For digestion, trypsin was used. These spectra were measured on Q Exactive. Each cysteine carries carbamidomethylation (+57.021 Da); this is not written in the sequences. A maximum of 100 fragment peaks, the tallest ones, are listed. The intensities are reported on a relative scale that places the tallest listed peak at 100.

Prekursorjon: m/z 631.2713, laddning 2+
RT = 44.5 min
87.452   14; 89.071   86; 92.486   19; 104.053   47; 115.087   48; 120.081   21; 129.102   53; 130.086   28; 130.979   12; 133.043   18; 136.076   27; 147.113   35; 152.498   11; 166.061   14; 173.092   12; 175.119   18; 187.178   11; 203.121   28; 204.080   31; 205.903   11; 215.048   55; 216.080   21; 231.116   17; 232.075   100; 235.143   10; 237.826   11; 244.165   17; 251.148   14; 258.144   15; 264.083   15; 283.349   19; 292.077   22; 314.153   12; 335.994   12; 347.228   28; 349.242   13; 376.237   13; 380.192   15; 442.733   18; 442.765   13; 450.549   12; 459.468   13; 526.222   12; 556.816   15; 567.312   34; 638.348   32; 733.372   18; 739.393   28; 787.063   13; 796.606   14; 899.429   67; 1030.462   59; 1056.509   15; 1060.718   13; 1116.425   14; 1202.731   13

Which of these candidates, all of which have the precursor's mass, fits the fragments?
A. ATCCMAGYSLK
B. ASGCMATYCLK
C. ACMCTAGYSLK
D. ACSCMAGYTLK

Answer: C
Tally of matched b and y ions: 5 for A, 1 for B, 8 for C and 3 for D.

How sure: very strong
Fragment ions:
104.053 → immonium M
129.102 → y1-H2O
130.086 → y1-NH3
133.043 → immonium C(cam)
136.076 → immonium Y
147.113 → y1
204.080 → a2
232.075 → b2
347.228 → y3
567.312 → y5
638.348 → y6
739.393 → y7
899.429 → y8
1030.462 → y9